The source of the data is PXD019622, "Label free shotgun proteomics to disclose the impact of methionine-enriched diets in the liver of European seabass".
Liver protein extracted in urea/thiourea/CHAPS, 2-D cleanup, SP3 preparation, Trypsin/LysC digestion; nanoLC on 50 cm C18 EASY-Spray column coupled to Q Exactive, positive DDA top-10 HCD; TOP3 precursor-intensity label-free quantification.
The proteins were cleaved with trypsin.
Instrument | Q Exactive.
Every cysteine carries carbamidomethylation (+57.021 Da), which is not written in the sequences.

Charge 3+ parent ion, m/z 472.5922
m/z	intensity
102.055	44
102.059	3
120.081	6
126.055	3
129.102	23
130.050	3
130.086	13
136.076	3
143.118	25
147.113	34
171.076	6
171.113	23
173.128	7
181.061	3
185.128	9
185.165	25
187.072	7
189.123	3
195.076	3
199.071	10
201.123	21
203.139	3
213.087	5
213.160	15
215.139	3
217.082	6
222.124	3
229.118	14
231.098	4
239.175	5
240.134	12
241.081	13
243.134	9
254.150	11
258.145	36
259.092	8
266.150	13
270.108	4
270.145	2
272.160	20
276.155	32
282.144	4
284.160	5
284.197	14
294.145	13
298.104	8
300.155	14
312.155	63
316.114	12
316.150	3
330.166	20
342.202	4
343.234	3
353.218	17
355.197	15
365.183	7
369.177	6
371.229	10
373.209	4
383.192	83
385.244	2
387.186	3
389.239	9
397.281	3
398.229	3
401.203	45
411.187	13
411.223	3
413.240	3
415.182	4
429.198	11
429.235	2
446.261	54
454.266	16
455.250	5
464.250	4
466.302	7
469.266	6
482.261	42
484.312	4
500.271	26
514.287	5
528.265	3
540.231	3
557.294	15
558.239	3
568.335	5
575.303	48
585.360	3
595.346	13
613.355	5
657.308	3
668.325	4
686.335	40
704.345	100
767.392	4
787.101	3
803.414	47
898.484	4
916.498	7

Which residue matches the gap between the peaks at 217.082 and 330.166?
Observed 113.084, residue mass 113.084, matched to leucine or isoleucine (L/I).

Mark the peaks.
{"147.113": "y1 +K", "276.155": "y2 +E", "389.239": "y3 +L", "446.261": "y4 +G", "575.303": "y5 +E", "704.345": "y6 +E", "803.414": "y7 +V", "916.498": "y8 +L", "217.082": "b2 +ES", "330.166": "b3 +L", "401.203": "b4 +A", "500.271": "b5 +V", "613.355": "b6 +L", "129.102": "y1-H2O", "130.086": "y1-NH3", "258.145": "y2-H2O", "371.229": "y3-H2O", "429.235": "y4-NH3", "557.294": "y5-H2O", "686.335": "y6-H2O", "898.484": "y8-H2O", "199.071": "b2-H2O", "312.155": "b3-H2O", "383.192": "b4-H2O", "482.261": "b5-H2O", "595.346": "b6-H2O", "102.055": "a1", "373.209": "a4", "585.360": "a6", "143.118": "internal AV-CO", "171.113": "internal AV", "173.128": "internal SL-CO", "185.128": "internal LA", "185.165": "internal VL-CO", "187.072": "internal EG", "201.123": "internal SL", "213.160": "internal VL", "215.139": "internal LE-CO", "229.118": "internal VE", "231.098": "internal EE-CO", "241.081": "internal EE-H2O", "243.134": "internal LE", "254.150": "internal SLA-H2O", "259.092": "internal EE", "272.160": "internal SLA", "282.144": "internal EGL-H2O", "284.197": "internal LAV", "298.104": "internal EEG-H2O", "300.155": "internal EGL", "316.114": "internal EEG", "342.202": "internal LVE", "397.281": "internal LAVL", "415.182": "internal VEEG", "429.198": "internal EEGL"}

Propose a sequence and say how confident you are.
ESLAVLVEEGLEK
Assignment confidence: firm
Other candidates: none